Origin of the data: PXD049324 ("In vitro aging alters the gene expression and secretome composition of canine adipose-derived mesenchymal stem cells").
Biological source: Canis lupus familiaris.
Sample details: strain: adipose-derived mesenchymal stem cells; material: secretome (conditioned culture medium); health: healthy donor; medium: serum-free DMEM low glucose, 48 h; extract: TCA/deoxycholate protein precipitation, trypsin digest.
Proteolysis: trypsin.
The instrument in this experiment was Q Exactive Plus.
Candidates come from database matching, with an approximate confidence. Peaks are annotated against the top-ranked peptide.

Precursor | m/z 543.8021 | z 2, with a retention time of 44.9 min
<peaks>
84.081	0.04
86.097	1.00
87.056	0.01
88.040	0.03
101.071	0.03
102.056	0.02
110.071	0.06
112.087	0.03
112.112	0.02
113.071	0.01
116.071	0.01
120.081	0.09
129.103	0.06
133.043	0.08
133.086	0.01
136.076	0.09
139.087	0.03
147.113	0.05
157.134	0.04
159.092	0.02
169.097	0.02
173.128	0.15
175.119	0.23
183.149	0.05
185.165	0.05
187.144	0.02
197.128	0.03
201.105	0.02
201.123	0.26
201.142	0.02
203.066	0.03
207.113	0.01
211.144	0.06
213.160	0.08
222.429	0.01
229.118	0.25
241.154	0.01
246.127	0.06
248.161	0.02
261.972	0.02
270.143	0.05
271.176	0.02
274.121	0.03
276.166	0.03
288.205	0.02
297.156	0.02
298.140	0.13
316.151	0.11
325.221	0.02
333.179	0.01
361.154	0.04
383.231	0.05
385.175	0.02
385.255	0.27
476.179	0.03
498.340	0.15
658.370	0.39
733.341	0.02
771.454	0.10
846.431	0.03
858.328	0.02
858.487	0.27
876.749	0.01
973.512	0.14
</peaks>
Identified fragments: y1+ +R 175.119, y2+ +L 288.205, y3+ +P 385.255, y4+ +I 498.340, y5+ +C[+57.0215] 658.370, y6+ +L 771.454, y7+ +S 858.487, y8+ +D 973.512, b2+ +LD 229.118, b3+ +S 316.151, y2-NH3+ 271.176, b3-H2O+ 298.140, a2+ 201.123, int IP-CO 183.149, int DS 203.066, int IP 211.144, int LC[+57.0215]-CO 246.127, int LC[+57.0215] 274.121, int SLC[+57.0215] 361.154, int DSLC[+57.0215] 476.179, imm(L/I) 86.097, imm(D) 88.040, imm(R-NH3) 112.087, imm(C(cam)) 133.043
Putative peptide: LDSLC[+57.0215]IPLR, probability 0.99
Mods: carbamidomethylation on C5; Molecular formula: C47H83N13O14S; Theoretical neutral mass: 1085.5903 Da; Error: -0.6 ppm; Share of listed intensity explained: 74%; Backbone bonds with an ion: 8 of 8; Source protein: Prolow-density lipoprotein receptor-related protein 1 (LRP1, A0A8C0S9N5); Residues: 1071-1079; Taxon: Canis lupus; Order taken from the database: none